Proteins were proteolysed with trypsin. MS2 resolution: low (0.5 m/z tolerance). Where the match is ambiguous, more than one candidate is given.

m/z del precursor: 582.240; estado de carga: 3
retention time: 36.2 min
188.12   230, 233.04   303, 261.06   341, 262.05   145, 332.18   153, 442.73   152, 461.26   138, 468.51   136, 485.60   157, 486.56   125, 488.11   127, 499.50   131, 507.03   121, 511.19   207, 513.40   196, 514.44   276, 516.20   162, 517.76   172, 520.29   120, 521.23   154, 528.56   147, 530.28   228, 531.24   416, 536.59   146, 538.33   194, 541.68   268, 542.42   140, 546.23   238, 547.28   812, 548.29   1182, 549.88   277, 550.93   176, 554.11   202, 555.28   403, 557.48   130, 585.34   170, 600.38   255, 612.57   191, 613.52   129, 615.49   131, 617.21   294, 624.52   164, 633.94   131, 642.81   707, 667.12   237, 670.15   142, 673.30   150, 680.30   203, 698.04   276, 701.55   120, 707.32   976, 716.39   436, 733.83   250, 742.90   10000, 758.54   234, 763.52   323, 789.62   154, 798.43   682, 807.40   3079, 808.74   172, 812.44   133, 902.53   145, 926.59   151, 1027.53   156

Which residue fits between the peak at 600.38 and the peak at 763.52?
A residue mass of 163.06, that of tyrosine (Y), matches the observed gap of 163.14.

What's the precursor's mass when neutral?
In daltons, 1743.698, from (m/z − 1.00728) × 3.

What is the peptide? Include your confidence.
1. MEAEDAATYYC(+57.02)HQR (confident)

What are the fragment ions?
600.38 [y4] | 763.52 [y5] | 514.44 [y7++] | 549.88 [y8++] | 642.81 [y10++] | 707.32 [y11++] | 742.90 [y12++] | 807.40 [y13++] | 261.06 [b2] | 798.43 [y13-H2O++] | 233.04 [a2] | 548.29 [a5]

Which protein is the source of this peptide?
Immunglobulin light chain variable region (Igkv4-70, A2KFE9, Mus musculus), residues 99 to 112 (shared; other genes: 1).

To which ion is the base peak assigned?
The ion at m/z 742.90 is y12++, corresponding to the last 12 residues (AEDAATYYCHQR), charge 2+.

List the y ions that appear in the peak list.
y4, y5, y7, y8, y10, y11, y12 and y13.